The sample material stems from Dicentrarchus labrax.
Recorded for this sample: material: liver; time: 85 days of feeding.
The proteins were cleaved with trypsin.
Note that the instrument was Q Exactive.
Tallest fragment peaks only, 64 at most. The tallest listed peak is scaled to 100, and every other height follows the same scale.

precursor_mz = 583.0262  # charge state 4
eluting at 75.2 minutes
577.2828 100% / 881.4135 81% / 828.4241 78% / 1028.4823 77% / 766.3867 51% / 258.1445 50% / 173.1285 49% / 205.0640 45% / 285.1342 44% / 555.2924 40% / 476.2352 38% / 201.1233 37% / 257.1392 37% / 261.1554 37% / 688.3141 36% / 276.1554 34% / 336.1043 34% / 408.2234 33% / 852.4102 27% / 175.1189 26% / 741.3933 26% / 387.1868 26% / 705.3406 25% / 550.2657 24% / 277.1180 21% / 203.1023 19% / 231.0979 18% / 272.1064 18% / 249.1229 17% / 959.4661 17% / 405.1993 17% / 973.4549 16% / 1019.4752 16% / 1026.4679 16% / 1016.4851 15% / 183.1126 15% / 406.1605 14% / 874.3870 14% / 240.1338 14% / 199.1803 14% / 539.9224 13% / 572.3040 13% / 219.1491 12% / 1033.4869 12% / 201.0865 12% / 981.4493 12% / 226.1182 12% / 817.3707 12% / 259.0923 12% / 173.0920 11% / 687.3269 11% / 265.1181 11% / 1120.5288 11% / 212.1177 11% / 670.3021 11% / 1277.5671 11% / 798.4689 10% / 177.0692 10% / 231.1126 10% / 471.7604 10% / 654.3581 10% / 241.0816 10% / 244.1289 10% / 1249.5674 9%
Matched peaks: 577.2828 y(5), 258.1445 y(2)-18, 173.1285 a(2), 476.2352 y(4), 201.1233 b(2), 688.3141 y(6)-17, 276.1554 y(2), 852.4102 y(7), 387.1868 y(3)-18, 705.3406 y(6), 203.1023 y(3)^2, 405.1993 y(3), 973.4549 b(8), 183.1126 b(2)-18, 406.1605 internal FEE, 981.4493 y(8), 687.3269 y(6)-18, 670.3021 y(11)-17^2
Suggested sequence: VTEDERDKVFEEFQTAEEK
Est. probability: 0.99
Chemical formula: C100H153N25O39 | Theoretical neutral mass: 2328.0758 Da | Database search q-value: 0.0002 | Species: Dicentrarchus labrax | Observed mass: 2328.076 Da | Order taken from the database: V1-T2, E3-K8, V9-E11, E18-K19
Apparently also in the isolation window: M(ox)GMSSVFFNK, 2+, precursor 582.26. Ions: 205.0640 b(2), 261.1554 y(2), 336.1043 b(3), 408.2234 y(3), 555.2924 y(4), 654.3581 y(5), 741.3933 y(6), 828.4241 y(7), 959.4661 y(8), 1016.4851 y(9)